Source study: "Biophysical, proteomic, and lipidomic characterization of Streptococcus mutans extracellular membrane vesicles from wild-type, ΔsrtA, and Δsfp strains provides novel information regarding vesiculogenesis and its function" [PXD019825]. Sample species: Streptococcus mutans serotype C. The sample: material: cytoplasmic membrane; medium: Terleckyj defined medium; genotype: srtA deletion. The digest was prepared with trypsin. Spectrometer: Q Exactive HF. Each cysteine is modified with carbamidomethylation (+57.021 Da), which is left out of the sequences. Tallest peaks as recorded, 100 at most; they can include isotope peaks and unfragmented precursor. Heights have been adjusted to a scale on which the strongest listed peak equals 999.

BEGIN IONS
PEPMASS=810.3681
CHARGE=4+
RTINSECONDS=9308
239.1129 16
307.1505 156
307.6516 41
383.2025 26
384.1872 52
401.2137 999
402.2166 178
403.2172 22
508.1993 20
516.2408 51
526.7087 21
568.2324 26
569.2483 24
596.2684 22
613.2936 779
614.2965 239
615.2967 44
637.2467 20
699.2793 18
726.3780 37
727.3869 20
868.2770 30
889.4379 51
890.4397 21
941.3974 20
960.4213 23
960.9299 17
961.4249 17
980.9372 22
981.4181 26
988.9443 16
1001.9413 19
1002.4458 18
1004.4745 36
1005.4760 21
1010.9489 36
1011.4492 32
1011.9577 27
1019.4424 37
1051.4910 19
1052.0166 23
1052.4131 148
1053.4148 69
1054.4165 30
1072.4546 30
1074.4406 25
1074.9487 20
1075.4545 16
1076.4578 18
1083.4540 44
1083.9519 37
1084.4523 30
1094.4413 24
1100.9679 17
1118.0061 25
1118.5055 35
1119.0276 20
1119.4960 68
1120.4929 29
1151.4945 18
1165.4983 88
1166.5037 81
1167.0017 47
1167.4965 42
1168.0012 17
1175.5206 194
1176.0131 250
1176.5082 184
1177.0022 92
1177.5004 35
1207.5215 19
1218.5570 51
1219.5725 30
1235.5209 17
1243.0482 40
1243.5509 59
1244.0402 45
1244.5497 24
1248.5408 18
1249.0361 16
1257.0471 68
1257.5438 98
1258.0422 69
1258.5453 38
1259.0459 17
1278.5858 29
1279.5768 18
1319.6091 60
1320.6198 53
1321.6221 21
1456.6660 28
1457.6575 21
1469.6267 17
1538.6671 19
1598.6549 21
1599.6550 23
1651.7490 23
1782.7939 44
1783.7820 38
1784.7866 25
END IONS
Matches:
1. ALEGDTAQEDIIMELMHTVDDYIPDPER + a sodium ion in place of a proton (+21.982 Da) (site open), highly likely, 90%
Organism: Streptococcus mutans
Fragment matches:
401.21: y_3+ +PER
516.24: y_4+ +D
613.29: y_5+ +P
307.15: y_5++
726.38: y_6+ +I
889.44: y_7+ +Y
1004.47: y_8+ +D
1119.50: y_9+ +D
1218.56: y_10+ +V
1319.61: y_11+ +T
1456.67: y_12+ +H
980.94: y_16++
1052.41: b_10+
1165.50: b_11+ +I
1278.59: b_12+ +I
1538.67: b_14+ +ME
1651.75: b_15+ +L
1782.79: b_16+ +M
960.42: b_17++ +H
1010.95: b_18++ +T
1118.01: b_20++ +VD
1175.52: b_21++ +D
1257.05: b_22++ +Y
383.20: y_3-H2O+
384.19: y_3-NH3+
596.27: y_5-NH3+
569.25: b_6-H2O+
1001.94: b_18-H2O++
1051.49: b_19-H2O++
1248.54: b_22-NH3++
239.11: internal HT
508.20: internal QED[Cation:Na]I
307.65: y_5++ isotope
402.22: y_3+ isotope
403.22: y_3+ 2nd isotope
614.30: y_5+ isotope
615.30: y_5+ 2nd isotope
727.39: y_6+ isotope
890.44: y_7+ isotope
960.93: b_17++ isotope
961.42: b_17++ 2nd isotope
1002.45: b_18-H2O++ isotope
1005.48: y_8+ isotope
1011.45: b_18++ isotope
1011.96: b_18++ 2nd isotope
1053.41: b_10+ isotope
1054.42: b_10+ 2nd isotope
1118.51: b_20++ isotope
1120.49: y_9+ isotope
1166.50: b_11+ isotope
1176.01: b_21++ isotope
1176.51: b_21++ 2nd isotope
1177.00: b_21++ 3rd isotope
1249.04: b_22-NH3++ isotope
1257.54: b_22++ isotope
1258.04: b_22++ 2nd isotope
1258.55: b_22++ 3rd isotope
1320.62: y_11+ isotope
1321.62: y_11+ 2nd isotope
1457.66: y_12+ isotope